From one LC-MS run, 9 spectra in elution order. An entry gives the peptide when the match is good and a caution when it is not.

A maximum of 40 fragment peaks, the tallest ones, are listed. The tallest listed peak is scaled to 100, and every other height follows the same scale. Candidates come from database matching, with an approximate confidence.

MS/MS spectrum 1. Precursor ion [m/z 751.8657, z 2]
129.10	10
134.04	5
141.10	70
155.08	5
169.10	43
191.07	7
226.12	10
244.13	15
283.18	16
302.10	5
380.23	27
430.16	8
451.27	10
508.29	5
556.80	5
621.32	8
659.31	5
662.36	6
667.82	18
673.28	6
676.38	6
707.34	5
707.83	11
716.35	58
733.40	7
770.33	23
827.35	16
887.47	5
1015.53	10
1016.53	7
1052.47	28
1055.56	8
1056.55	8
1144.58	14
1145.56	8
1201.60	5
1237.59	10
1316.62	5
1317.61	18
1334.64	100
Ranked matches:
- APPGKPQGPPQQEGN(deam) [0.99]
Precursor error: +0.5 ppm
Share of listed intensity explained: 84%
Bond coverage: 10 of 14
Precursor neutral mass: 1501.717 Da
Peak assignments:
1334.64 y13+
141.10 a2+
716.35 y14++
169.10 b2+
1052.47 y10+
380.23 internal PPGK
770.33 y7+
667.82 y13++
1317.61 y13-NH3+
827.35 y8+
283.18 internal PGK
707.83 y14-NH3++
226.12 internal PQ
1237.59 y12+
451.27 b5+
1055.56 b11+
430.16 y4-H2O+
733.40 b8+
191.07 y2+
676.38 b7+
673.28 y6+
155.08 internal PG
707.34 y14-H2O++
659.31 y13-NH3++
302.10 y3-H2O+
1316.62 y13-H2O+
134.04 y1+
508.29 internal PGKPQ

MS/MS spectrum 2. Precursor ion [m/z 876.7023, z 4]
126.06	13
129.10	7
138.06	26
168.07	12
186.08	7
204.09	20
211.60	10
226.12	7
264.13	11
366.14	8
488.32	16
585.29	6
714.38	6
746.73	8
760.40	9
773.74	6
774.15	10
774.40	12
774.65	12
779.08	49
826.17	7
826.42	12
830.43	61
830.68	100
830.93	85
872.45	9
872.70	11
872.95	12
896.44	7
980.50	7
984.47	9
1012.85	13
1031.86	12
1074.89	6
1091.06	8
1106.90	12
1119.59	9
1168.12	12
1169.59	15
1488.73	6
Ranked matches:
- GKPQGPPQQGGHPPPPQGRPQGPPQQGGHPRPPR [0.60]
Precursor neutral mass: 3502.780 Da
Peak assignments:
830.68 y32++++ M+1
830.93 y32++++ M+2
830.43 y32++++
779.08 y22+++
1169.59 b12+
1012.85 y29+++
1106.90 y32+++
1031.86 y30+++
872.95 y16-NH3++
1168.12 y22++
872.70 p-NH3++++ M+1
872.45 p-NH3++++
1119.59 y21++
1091.06 b22++
746.73 y21+++
226.12 b5-NH3++
980.50 y28+++
585.29 b12++
714.38 y20+++

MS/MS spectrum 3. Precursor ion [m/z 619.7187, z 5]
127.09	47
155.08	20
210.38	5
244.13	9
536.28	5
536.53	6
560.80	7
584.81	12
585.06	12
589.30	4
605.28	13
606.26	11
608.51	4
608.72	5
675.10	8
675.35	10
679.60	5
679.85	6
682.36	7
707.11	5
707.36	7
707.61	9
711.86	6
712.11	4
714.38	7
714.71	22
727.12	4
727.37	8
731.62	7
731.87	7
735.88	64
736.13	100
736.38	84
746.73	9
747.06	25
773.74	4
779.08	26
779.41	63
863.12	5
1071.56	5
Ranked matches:
- GPPQQGGHPPPPQGRPQ(deam)GPPQQGGHPRPPR [0.15]
- GPPQQGGHPPPPQGRPQGPPQ(deam)QGGHPRPPR [0.15]
- GPPQQGGHPPPPQ(deam)GRPQGPPQQGGHPRPPR [0.15]
- GPPQQGGHPPPPQGRPQGPPQQ(deam)GGHPRPPR [0.10]
The site of the modification is ambiguous.
Precursor neutral mass: 3093.557 Da
Peak assignments for the first candidate:
736.38 b15-H2O++ M+1
735.88 b15-H2O++
779.41 y22+++
127.09 a2+
747.06 y21+++
714.71 y20+++
155.08 b2+
605.28 internal PQQGGH
682.36 y19+++
1071.56 y20++
536.28 y15+++
863.12 y25+++

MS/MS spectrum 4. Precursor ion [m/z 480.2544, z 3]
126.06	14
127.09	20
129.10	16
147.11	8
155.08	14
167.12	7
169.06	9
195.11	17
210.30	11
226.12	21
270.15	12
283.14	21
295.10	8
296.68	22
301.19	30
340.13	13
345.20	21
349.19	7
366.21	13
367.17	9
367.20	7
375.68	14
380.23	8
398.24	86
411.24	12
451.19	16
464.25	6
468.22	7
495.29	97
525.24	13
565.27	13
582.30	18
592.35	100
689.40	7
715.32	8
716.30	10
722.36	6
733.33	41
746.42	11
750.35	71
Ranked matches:
- (pyro)-QGGNKPQGPPPPPGK [0.99]
Precursor error: +3.4 ppm
Share of listed intensity explained: 86%
Bond coverage: 11 of 14
Protein: Basic salivary proline-rich protein 1 (PRB1, P04280)
Precursor neutral mass: 1437.741 Da
Peak assignments:
592.35 y6+
495.29 y5+
398.24 y4+
750.35 b8+
733.33 b8-NH3+
301.19 y3+
296.68 y6++
345.20 y7++
283.14 b6++
226.12 internal PQ
127.09 internal GP-CO
195.11 internal PP
129.10 y1-H2O+
451.19 b5-NH3+
155.08 internal GP
375.68 b8++
340.13 b4+
565.27 b6+
411.24 internal KPQG
746.42 y8+
169.06 b2+
367.17 b8-NH3++
380.23 y4-H2O+
147.11 y1+
468.22 b5+
689.40 y7+
349.19 internal GPPP
167.12 internal PP-CO
722.36 a8+

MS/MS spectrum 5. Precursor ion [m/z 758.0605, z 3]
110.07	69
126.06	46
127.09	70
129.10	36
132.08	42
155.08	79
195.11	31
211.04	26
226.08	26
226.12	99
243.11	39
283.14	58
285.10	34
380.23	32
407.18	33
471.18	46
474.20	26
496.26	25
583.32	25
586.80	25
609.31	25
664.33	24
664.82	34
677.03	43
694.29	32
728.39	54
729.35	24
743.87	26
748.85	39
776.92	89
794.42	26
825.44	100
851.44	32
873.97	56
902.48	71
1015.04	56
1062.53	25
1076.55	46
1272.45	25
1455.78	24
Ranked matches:
- NQPQGPPPPPGKPQGPPPQGGNK selected as M+1 [0.90]
Share of listed intensity explained: 46%
Bond coverage: 9 of 22
Precursor neutral mass: 2271.160 Da (M+1 peak)
Peak assignments:
825.44 y17++
776.92 y16++
902.48 y19++
283.14 internal PQG
1015.04 y21++
873.97 y18++
728.39 y15++
1076.55 y11+
677.03 y21+++
243.11 b2+
129.10 y1-H2O+
851.44 y9+
380.23 internal PPGK
794.42 y8+
226.08 b2-NH3+
1455.78 y15+

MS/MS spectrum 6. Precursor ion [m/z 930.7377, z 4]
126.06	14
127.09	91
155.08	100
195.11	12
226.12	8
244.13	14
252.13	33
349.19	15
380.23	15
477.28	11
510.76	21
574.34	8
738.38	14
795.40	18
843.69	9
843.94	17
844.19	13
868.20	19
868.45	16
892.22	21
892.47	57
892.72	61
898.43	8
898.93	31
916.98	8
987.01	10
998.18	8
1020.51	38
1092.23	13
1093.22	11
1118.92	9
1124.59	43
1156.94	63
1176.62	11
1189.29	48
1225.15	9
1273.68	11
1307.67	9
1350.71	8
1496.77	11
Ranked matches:
- GPPPPPGKPQGPPQQGGNRPQGPPPPGKPQGPPPQGDK [0.60]
Precursor neutral mass: 3718.922 Da
Peak assignments:
155.08 b2+
127.09 a2+
1156.94 y35+++
892.72 y36++++ M+2
892.47 y36++++ M+1
1189.29 y36+++
1124.59 y34+++
1020.51 y10+
252.13 b3+
892.22 y36++++
510.76 y10++
795.40 y8+
349.19 b4+
380.23 internal PPGK
738.38 y7+
244.13 y2-H2O+
1092.23 y33+++
195.11 internal PP
477.28 internal PPPGK
574.34 internal PPPPGK
226.12 internal PQ
1350.71 b28++
998.18 y30+++

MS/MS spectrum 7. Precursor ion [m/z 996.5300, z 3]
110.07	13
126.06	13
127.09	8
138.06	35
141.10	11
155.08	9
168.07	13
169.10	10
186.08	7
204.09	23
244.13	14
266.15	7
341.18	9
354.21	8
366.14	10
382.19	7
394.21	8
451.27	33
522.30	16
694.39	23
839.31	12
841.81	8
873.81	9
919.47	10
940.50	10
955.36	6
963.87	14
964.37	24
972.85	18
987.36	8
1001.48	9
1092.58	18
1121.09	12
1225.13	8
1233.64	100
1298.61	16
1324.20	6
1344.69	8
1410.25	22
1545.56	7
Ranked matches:
- APPAGKPQGPPPPPQGGRPPRPAQGQQPPQ [0.90]
Precursor error: +1.5 ppm
Share of listed intensity explained: 51%
Bond coverage: 9 of 29
Protein: Basic salivary proline-rich protein 4 (PRB4, P10163)
Precursor neutral mass: 2986.568 Da
Peak assignments:
1233.64 y24++
451.27 internal PPAGK
1410.25 y28++
972.85 y29+++
1092.58 y21++
522.30 b6+
244.13 y2+
1121.09 y22++
141.10 a2+
940.50 y28+++
169.10 b2+
341.18 y3+
354.21 internal KPQ
1225.13 y24-NH3++
394.21 b5+
266.15 b3+
1324.20 b27++

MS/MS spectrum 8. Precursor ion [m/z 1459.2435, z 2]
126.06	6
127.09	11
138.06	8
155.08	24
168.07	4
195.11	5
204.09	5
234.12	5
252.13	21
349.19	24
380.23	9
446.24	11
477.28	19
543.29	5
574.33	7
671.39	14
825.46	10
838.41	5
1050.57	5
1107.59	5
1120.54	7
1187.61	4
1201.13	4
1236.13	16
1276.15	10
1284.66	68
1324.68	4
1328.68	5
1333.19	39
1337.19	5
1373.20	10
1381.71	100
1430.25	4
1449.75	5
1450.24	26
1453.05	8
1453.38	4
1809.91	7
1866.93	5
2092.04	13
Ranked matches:
- GPPPPPPGKPQGPPPQGGRPQGPPQGQSPQ selected as M+1 [0.90]
Share of listed intensity explained: 91%
Bond coverage: 13 of 29
Protein: Salivary acidic proline-rich phosphoprotein 1/2 (PRH1, P02810)
Precursor neutral mass: 2916.472 Da (M+1 peak)
Peak assignments:
1381.71 y28++
1284.66 y26++
1333.19 y27++
1450.24 p-NH3++
349.19 b4+
155.08 b2+
252.13 b3+
477.28 internal PPPGK
1236.13 y25++
2092.04 y21+
446.24 b5+
127.09 a2+
825.46 b9+
1373.20 y28-NH3++
1276.15 y26-NH3++
380.23 internal PPGK
574.33 internal PPPPGK
1809.91 y18+
1120.54 y11+
234.12 b3-H2O+
543.29 b6+
1050.57 b11+
838.41 y8+
195.11 internal PP
1866.93 y19+
1337.19 b28++
1107.59 b12+
1328.68 b28-NH3++
1449.75 p-H2O++
1324.68 y27-NH3++
1430.25 y29++
1187.61 y24++
1201.13 b25++

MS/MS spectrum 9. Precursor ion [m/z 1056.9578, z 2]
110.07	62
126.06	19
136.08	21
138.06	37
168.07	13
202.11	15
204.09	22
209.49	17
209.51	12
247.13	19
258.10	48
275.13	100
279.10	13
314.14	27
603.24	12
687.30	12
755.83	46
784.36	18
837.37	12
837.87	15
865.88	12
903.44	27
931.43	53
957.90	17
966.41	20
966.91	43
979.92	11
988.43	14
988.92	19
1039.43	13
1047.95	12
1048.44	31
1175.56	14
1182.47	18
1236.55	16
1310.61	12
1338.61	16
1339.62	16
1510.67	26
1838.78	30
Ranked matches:
- HHSHREFPFYGDYGSNY [0.99]
Precursor error: +6.4 ppm
Share of listed intensity explained: 71%
Bond coverage: 10 of 16
Protein: Histatin-1 (HTN1, P15515)
Precursor neutral mass: 2111.901 Da
Peak assignments:
275.13 b2+
110.07 immonium H
931.43 b7+
755.83 b12++
966.91 b16++ M+1
1048.44 p-NH3++
1838.78 y15+
903.44 a7+
1510.67 b12+
136.08 immonium Y
966.41 b16++
988.92 y16++ M+1
247.13 a2+
784.36 b6+
1182.47 y10+
957.90 b16-NH3++
1338.61 b10+
837.87 b13++ M+1
1175.56 b9+
988.43 y16++
279.10 y2-NH3+
865.88 b14++
603.24 y5+
1047.95 p-H2O++
837.37 b13++
979.92 y16-NH3++

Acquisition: Species: Homo sapiens. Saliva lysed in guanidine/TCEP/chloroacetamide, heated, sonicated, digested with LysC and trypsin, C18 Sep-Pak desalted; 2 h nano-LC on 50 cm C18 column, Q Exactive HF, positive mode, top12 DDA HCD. Conditions of this sample: material: stimulated saliva; extract: LysC and trypsin digest; method: nano-LC C18 reversed phase, Q Exactive HF, top12 DDA HCD. The method of fragmentation was HCD.